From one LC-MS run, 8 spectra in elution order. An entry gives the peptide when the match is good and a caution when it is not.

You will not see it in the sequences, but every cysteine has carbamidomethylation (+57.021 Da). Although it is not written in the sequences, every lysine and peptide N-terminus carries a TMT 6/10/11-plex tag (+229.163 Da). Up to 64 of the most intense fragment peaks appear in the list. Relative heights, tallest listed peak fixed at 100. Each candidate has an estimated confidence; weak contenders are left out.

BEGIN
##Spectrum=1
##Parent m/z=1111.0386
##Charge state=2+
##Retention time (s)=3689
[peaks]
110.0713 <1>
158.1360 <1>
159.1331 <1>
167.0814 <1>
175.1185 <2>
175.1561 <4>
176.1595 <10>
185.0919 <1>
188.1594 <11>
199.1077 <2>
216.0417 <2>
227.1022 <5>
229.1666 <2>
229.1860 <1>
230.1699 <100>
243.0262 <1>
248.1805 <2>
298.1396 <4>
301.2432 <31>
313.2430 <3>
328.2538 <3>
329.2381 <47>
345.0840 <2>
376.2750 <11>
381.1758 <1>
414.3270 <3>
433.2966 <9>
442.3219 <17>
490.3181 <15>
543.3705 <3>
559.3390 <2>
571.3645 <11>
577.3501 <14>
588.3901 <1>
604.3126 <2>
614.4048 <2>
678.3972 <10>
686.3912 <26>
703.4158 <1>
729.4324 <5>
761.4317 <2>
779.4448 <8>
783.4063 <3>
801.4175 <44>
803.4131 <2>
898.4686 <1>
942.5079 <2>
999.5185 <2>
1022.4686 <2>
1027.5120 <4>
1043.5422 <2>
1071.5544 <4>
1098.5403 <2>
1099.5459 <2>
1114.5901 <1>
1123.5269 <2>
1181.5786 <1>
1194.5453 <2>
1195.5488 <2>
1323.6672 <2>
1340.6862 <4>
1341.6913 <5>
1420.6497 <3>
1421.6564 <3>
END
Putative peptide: VLEDDPEATY[+79.9663]TTSGGK
Certainty: 0.60
Other contenders: VLEDDPEAT[+79.9663]YTTSGGK, 0.40
The peaks do not settle the modification site.
Protein: Ephrin type-A receptor 2 (EPHA2, P29317) | Residues: 763-778 | Precursor neutral mass: 2220.063 Da
Fragment matches (top candidate):
376.2750,y1
433.2966,y2
490.3181,y3
577.3501,y4
678.3972,y5
779.4448,y6
1022.4686,y7
1123.5269,y8
1420.6497,y11
329.2381,b1
442.3219,b2
571.3645,b3
686.3912,b4
801.4175,b5
898.4686,b6
1027.5120,b7
1098.5403,b8
559.3390,y4-H2O
761.4317,y6-H2O
783.4063,b5-H2O
1181.5786,b9-H2O
301.2432,a1
414.3270,a2
543.3705,a3
999.5185,a7
199.1077,int PE-CO
227.1022,int PE
298.1396,int PEA
345.0840,int TY[+79.9663]
216.0417,imm. Y(ph)
230.1699,tag ion
1099.5459,b8 13C
1421.6564,y11 13C

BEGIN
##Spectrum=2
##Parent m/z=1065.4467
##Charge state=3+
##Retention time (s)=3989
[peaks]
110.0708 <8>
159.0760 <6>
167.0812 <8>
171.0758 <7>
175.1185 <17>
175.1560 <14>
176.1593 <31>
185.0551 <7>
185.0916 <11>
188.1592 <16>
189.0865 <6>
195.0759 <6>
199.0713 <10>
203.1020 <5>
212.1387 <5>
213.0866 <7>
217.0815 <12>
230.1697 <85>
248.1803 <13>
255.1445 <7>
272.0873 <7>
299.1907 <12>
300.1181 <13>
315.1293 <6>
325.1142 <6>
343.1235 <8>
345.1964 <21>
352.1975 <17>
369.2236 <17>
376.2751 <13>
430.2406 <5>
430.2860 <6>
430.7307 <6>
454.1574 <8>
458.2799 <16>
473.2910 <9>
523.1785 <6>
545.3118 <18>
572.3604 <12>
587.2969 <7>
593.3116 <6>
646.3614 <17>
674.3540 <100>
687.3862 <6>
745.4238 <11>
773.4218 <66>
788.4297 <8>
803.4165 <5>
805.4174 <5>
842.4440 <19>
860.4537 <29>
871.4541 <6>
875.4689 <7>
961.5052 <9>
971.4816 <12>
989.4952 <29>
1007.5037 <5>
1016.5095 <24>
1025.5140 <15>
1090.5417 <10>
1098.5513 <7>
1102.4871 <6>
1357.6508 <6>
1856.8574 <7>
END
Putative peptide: DLSEVSETT[+79.9663]ESTDVKDSSEASDS[+79.9663]AS
Certainty: 0.15
Other contenders: DLSEVSETT[+79.9663]ESTDVKDSSEAS[+79.9663]DSAS, 0.15; DLSEVSETT[+79.9663]ESTDVKDSS[+79.9663]EASDSAS, 0.10; DLSEVSETT[+79.9663]ESTDVKDS[+79.9663]SEASDSAS, 0.10
The peaks do not settle the modification site.
Precursor neutral mass: 3193.318 Da
Fragment matches (top candidate):
345.1964,b1
458.2799,b2
545.3118,b3
674.3540,b4
773.4218,b5
860.4537,b6
989.4952,b7
1090.5417,b8
159.0760,y2-H2O
842.4440,b6-H2O
971.4816,b7-H2O
430.2860,a2
646.3614,a4
745.4238,a5
961.5052,a7
572.3604,int DVK
687.3862,int DVKD
230.1697,tag ion

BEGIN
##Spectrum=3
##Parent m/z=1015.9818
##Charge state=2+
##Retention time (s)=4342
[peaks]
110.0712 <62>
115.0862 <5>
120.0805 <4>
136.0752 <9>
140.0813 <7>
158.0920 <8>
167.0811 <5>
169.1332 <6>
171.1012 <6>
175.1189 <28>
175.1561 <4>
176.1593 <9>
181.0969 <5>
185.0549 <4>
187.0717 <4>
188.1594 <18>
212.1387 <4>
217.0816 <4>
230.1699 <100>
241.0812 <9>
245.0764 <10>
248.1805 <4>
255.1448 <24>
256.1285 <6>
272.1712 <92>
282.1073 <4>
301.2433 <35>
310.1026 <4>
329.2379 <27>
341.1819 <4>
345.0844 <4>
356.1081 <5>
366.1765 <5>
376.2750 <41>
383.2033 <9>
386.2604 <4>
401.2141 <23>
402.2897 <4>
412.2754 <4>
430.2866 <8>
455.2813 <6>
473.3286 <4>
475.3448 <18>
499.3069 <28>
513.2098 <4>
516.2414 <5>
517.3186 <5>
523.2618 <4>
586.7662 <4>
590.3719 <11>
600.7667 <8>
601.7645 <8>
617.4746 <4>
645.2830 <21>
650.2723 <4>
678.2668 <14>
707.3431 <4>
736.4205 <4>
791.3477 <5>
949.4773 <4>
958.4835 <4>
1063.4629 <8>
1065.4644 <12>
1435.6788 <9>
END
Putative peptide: VTSPT[+79.9663]TYVLDEDEPR
Certainty: 0.35
Other contenders: VTSPTT[+79.9663]YVLDEDEPR, 0.30; VTSPTTY[+79.9663]VLDEDEPR, 0.25; VTS[+79.9663]PTTYVLDEDEPR, 0.05
The peaks do not settle the modification site.
Protein: Cytosolic carboxypeptidase 1 (AGTPBP1, Q9UPW5) | Residues: 1166-1180 | Precursor neutral mass: 2029.949 Da
Fragment matches (top candidate):
175.1189,y1
272.1712,y2
401.2141,y3
516.2414,y4
645.2830,y5
329.2379,b1
430.2866,b2
517.3186,b3
158.0920,y1-NH3
255.1448,y2-NH3
383.2033,y3-H2O
412.2754,b2-H2O
499.3069,b3-H2O
301.2433,a1
402.2897,a2
217.0816,int DE-CO
245.0764,int DE
136.0752,imm. Y
230.1699,tag ion

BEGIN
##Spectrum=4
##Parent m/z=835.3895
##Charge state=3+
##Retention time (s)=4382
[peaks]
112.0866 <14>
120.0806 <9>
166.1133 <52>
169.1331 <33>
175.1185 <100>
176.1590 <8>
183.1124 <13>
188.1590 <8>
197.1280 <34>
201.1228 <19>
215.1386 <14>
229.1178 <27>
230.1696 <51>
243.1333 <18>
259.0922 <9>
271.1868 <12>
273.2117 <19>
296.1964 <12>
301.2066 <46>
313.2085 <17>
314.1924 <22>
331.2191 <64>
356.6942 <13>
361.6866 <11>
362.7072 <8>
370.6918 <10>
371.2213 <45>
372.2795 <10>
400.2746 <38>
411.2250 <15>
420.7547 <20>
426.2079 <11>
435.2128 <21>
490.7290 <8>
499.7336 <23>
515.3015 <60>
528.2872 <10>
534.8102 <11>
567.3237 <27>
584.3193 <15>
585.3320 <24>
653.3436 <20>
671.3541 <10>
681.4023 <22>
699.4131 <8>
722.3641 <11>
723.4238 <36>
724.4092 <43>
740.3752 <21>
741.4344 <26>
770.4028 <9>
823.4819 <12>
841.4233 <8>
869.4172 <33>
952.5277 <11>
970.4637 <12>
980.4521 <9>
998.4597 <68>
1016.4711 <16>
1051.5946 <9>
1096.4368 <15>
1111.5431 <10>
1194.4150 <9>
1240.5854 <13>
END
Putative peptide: AVDS[+79.9663]SS[+79.9663]EEIEVEVPVVDRR
Certainty: 0.55
Other contenders: AVDSS[+79.9663]S[+79.9663]EEIEVEVPVVDRR, 0.35; AVDS[+79.9663]S[+79.9663]SEEIEVEVPVVDRR, 0.10
The peaks do not settle the modification site.
Protein: Soluble lamin-associated protein of 75 kDa (FAM169A, Q9Y6X4) | Residues: 632-650 | Precursor neutral mass: 2503.147 Da
Fragment matches (top candidate):
175.1185,y1
331.2191,y2
166.1133,y2^2
741.4344,y6
371.2213,y6^2
420.7547,y7^2
534.8102,y9^2
301.2066,b1
400.2746,b2
515.3015,b3
1194.4150,b8
313.2085,y2-H2O
314.1924,y2-NH3
528.2872,y4-NH3
723.4238,y6-H2O
724.4092,y6-NH3
362.7072,y6-NH3^2
823.4819,y7-NH3
952.5277,y8-NH3
1051.5946,y9-NH3
584.3193,b4-H3PO4
671.3541,b5-H3PO4
1096.4368,b8-H3PO4
273.2117,a1
372.2795,a2
169.1331,int VP-CO
197.1280,int VP
201.1228,int EV-CO
215.1386,int EI-CO
229.1178,int EV
243.1333,int EI
259.0922,int EE
296.1964,int VPV
411.2250,int PVVD
567.3237,int PVVDR
112.0866,imm. R-NH3
230.1696,tag ion

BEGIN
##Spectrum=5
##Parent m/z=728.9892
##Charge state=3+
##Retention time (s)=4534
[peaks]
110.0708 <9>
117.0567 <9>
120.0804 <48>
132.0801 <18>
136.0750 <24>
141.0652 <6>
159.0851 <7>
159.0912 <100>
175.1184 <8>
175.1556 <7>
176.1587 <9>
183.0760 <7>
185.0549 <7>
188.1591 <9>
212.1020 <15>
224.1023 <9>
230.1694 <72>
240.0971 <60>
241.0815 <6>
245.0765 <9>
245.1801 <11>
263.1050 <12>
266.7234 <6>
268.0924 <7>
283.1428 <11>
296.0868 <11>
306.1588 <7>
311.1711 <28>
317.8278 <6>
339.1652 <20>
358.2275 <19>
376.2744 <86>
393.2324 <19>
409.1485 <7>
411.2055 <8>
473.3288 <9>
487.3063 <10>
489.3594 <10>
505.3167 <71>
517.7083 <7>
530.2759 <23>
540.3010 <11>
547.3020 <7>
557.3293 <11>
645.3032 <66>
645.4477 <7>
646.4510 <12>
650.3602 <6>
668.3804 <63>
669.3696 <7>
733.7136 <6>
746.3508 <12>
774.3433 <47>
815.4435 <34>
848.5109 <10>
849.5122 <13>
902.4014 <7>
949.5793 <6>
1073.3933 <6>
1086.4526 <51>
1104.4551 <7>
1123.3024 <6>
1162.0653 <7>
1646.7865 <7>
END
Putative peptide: QGDDEQS[+79.9663]DWFYEK
Certainty: 0.99
Intensity explained: 60% | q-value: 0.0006 | Protein: G patch domain-containing protein 2 (GPATCH2, Q9NW75) | Residues: 278-290 | Precursor neutral mass: 2183.946 Da
Fragment matches:
376.2744,y1
505.3167,y2
668.3804,y3
815.4435,y4
358.2275,b1
530.2759,b3
645.3032,b4
774.3433,b5
902.4014,b6
487.3063,y2-H2O
1086.4526,b8-H3PO4
746.3508,a5
245.0765,int DE
120.0804,imm. F
136.0750,imm. Y
159.0912,imm. W
230.1694,tag ion

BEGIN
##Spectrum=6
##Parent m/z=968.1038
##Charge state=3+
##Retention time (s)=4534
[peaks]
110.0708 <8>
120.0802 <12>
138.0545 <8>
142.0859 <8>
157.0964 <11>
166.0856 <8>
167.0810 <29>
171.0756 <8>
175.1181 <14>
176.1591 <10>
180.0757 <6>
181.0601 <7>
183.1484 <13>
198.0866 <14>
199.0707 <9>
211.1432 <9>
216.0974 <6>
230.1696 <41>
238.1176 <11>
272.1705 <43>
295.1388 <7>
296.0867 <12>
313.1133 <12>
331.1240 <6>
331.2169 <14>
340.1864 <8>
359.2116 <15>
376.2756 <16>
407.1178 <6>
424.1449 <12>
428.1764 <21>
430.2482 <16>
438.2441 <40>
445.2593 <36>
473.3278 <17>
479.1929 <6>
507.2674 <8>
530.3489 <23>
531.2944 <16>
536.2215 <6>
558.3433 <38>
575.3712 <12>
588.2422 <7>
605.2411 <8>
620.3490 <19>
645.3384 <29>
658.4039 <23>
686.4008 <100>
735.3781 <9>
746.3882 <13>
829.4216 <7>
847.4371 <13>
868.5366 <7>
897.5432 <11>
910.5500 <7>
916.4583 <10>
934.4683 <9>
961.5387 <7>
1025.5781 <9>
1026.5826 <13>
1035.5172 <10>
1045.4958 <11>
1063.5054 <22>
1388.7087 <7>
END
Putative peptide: EATNTTSEPSAPSQDLLDLS[+79.9663]PS[+79.9663]PR
Certainty: 0.99
Intensity explained: 39% | Protein: TOM1-like protein 1 (TOM1L1, O75674) | Residues: 302-325 | Precursor neutral mass: 2901.290 Da
Fragment matches:
175.1181,y1
272.1705,y2
536.2215,y4
359.2116,b1
430.2482,b2
531.2944,b3
645.3384,b4
746.3882,b5
847.4371,b6
934.4683,b7
1063.5054,b8
438.2441,y4-H3PO4
605.2411,y5-H3PO4
829.4216,b6-H2O
916.4583,b7-H2O
1045.4958,b8-H2O
331.2169,a1
1035.5172,a8
313.1133,int SQD-H2O
331.1240,int SQD
428.1764,int PSQD
230.1696,tag ion

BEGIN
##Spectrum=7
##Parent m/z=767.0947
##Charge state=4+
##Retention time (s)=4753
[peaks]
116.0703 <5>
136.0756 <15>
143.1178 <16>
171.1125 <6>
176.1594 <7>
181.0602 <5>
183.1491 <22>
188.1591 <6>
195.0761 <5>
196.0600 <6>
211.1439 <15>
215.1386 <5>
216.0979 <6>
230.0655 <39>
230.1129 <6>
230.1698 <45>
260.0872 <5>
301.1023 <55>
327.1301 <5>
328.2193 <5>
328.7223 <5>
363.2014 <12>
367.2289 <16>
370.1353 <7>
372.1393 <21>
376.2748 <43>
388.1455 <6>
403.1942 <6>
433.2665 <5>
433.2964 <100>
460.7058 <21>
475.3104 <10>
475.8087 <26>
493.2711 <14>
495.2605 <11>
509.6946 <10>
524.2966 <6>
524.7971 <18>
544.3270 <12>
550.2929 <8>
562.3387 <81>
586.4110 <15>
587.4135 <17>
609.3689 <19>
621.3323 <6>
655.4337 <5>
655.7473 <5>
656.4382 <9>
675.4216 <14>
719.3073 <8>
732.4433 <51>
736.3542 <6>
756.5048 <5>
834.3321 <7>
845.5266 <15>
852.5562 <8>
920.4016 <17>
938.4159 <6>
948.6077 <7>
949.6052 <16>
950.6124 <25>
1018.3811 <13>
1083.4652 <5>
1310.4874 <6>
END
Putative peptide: HGS[+79.9663]GADS[+79.9663]DYENTQSGDPLLGLEGK
Certainty: 0.95
Intensity explained: 56% | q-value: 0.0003 | Protein: ARF GTPase-activating protein GIT1 (GIT1, Q9Y2X7) | Residues: 590-613 | Precursor neutral mass: 3064.350 Da
Fragment matches:
376.2748,y1
433.2964,y2
562.3387,y3
675.4216,y4
732.4433,y5
845.5266,y6
367.2289,b1
719.3073,b5
834.3321,b6
544.3270,y3-H2O
493.2711,b3-H3PO4
550.2929,b4-H3PO4
621.3323,b5-H3PO4
736.3542,b6-H3PO4
1018.3811,b8-H3PO4
509.6946,b8-H3PO4^2
1310.4874,b10-H3PO4
655.7473,b10-H3PO4^2
143.1178,int LG-CO
171.1125,int LG
183.1491,int PL-CO
211.1439,int PL
216.0979,int NT
230.1129,int TQ
260.0872,int SGD
388.1455,int QSGD
136.0756,imm. Y
230.1698,tag ion

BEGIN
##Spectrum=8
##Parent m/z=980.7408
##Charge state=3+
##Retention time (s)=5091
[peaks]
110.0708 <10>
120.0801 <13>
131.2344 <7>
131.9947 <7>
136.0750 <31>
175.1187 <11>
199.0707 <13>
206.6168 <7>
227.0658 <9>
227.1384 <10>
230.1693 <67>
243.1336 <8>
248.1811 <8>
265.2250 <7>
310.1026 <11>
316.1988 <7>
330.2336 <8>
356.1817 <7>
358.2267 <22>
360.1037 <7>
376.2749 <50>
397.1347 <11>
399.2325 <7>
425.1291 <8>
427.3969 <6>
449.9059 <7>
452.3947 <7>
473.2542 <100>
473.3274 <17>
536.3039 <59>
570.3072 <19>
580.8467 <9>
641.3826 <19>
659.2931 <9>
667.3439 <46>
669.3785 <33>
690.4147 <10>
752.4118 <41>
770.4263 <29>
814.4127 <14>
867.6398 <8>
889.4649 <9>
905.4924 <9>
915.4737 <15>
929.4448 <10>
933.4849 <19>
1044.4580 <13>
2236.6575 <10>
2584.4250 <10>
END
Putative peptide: QDPVTYIS[+79.9663]ET[+79.9663]DEEDDFMCK
Certainty: 0.98
Intensity explained: 72% | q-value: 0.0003 | Protein: Replication factor C subunit 1 (RFC1, P35251) | Residues: 101-119 | Precursor neutral mass: 2939.201 Da
Fragment matches:
376.2749,y1
536.3039,y2
667.3439,y3
814.4127,y4
929.4448,y5
1044.4580,y6
358.2267,b1
473.2542,b2
570.3072,b3
669.3785,b4
770.4263,b5
933.4849,b6
752.4118,b5-H2O
915.4737,b6-H2O
330.2336,a1
641.3826,a4
905.4924,a6
360.1037,int EDD
120.0801,imm. F
136.0750,imm. Y
230.1693,tag ion

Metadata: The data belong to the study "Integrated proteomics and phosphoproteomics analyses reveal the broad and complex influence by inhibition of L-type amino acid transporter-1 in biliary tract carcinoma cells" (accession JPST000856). This one is from Homo sapiens. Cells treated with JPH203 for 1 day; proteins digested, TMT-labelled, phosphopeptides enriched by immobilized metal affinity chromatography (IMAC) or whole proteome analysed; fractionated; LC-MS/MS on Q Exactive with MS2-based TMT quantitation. The digesting enzyme was trypsin. Instrument: Q Exactive.